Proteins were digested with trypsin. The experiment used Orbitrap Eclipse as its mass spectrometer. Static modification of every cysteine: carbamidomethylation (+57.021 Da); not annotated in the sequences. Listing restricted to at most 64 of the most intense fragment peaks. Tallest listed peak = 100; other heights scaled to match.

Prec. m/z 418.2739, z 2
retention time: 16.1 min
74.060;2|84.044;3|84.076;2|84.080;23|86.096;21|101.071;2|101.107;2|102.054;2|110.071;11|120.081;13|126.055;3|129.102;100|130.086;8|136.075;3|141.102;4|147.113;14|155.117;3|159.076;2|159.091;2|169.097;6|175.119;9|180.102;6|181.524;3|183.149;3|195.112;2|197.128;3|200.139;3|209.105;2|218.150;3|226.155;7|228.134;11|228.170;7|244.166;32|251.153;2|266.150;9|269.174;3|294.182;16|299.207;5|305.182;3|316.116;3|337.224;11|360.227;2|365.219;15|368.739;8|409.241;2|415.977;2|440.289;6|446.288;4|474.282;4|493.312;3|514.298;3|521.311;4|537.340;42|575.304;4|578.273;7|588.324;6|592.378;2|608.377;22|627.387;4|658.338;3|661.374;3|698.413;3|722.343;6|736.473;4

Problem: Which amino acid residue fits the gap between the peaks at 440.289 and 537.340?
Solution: A residue mass of 97.053, that of proline (P), matches the observed gap of 97.051.

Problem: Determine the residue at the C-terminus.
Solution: Lysine (K)

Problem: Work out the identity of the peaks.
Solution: immonium K-NH3 at 84.080, immonium K at 101.107, y1-H2O at 129.102, y1-NH3 at 130.086, y1 at 147.113, y2-H2O at 226.155, b2 at 228.170, y2 at 244.166, APP internal at 266.150, y5++ at 269.174, PPV internal at 294.182, b3 at 299.207, y7-NH3++ at 360.227, APPV internal at 365.219, y7++ at 368.739, y4 at 440.289, b5 at 493.312, y5 at 537.340, b6 at 592.378, y6 at 608.377, y7 at 736.473

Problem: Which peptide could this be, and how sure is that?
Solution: VKAPPVPK (prob. 99%)

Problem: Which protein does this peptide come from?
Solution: Transmembrane protein (TGME49_253370, S8GTD8), residues 42 to 49.

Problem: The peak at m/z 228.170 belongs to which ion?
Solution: Ion b2 is the peak at m/z 228.170: the first 2 residues (VK), charge 1+.